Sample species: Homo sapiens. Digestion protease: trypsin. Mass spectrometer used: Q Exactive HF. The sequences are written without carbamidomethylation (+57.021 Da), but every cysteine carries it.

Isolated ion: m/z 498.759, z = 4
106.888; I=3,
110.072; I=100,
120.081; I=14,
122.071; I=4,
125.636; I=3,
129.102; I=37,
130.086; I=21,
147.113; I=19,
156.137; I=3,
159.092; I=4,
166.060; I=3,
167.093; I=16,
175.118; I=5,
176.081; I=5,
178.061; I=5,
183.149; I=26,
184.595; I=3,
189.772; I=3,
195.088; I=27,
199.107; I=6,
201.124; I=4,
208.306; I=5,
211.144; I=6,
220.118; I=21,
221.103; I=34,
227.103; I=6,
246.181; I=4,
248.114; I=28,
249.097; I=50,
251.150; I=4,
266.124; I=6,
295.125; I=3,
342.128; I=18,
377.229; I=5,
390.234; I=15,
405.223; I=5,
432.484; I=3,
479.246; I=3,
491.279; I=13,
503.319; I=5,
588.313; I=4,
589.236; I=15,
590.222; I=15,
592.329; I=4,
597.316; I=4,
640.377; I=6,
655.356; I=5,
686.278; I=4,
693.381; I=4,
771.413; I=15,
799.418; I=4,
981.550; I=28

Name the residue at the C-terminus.
K, that is, lysine.

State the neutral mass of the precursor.
Mass (neutral) 1991.007 Da, computed as (m/z − 1.00728) × 4.

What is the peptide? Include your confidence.
#1 QHPEDPIGHPIMHLSGVK: 99%

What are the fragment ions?
imm H 110.072
y1-H2O 129.102
y1-NH3 130.086
y1 147.113
int(GH-CO) 167.093
int(PI-CO) 183.149
int(GH) 195.088
int(PE-CO) 199.107
int(LS) 201.124
int(PI) 211.144
int(PE) 227.103
y2 246.181
b2-H2O 248.114
b2-NH3 249.097
int(HL) 251.150
b2 266.124
b5-H2O++ 295.125
int(PED) 342.128
y4 390.234
int(PIGH) 405.223
int(HPIM) 479.246
y9++ 491.279
y5 503.319
y11++ 588.313
b5-H2O 589.236
b5-NH3 590.222
int(PIMHL) 592.329
y6 640.377
y13++ 693.381
y7 771.413
y9 981.550